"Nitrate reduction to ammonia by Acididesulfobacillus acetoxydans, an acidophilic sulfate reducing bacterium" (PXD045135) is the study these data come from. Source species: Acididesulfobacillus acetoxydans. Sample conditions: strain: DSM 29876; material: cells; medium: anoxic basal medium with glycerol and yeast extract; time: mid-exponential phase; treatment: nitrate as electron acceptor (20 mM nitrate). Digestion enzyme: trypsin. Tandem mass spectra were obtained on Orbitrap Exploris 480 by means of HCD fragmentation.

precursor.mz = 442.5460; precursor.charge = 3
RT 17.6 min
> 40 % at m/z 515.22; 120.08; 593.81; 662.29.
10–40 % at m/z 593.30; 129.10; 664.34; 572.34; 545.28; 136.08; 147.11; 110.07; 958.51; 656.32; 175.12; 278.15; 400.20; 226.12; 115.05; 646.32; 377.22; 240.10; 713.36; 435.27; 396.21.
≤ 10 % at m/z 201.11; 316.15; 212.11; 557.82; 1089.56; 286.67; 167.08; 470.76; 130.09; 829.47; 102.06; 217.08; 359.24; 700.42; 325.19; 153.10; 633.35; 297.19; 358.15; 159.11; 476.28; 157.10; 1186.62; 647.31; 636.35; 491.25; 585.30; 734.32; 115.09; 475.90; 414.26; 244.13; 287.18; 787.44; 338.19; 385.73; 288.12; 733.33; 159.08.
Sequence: RQDDFASEVMK
Reliability: very strong, 99%
Theoretical neutral mass: 1324.6082 Da | Precursor error: +6.0 ppm | Share of listed intensity explained: 50% | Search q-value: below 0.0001 | Source protein: Elongation factor Ts (tsf, A0A8S0WQD7) | Location: 203-213 | Neutral mass: 1324.616 Da | Residues the ladder does not order: R1-D3, S7-E8
Identified fragments:
* 102.06 = Imm-E
* 120.08 = Imm-F
* 129.10 = y1-H2O
* 130.09 = y1-NH3
* 147.11 = y1
* 159.08 = int AS
* 217.08 = int SE
* 278.15 = y2
* 288.12 = int ASE
* 316.15 = int SEV
* 377.22 = y3
* 400.20 = b3
* 515.22 = b4
* 593.30 = y5
* 646.32 = y6-H2O
* 647.31 = y6-NH3
* 662.29 = b5
* 664.34 = y6
* 733.33 = b6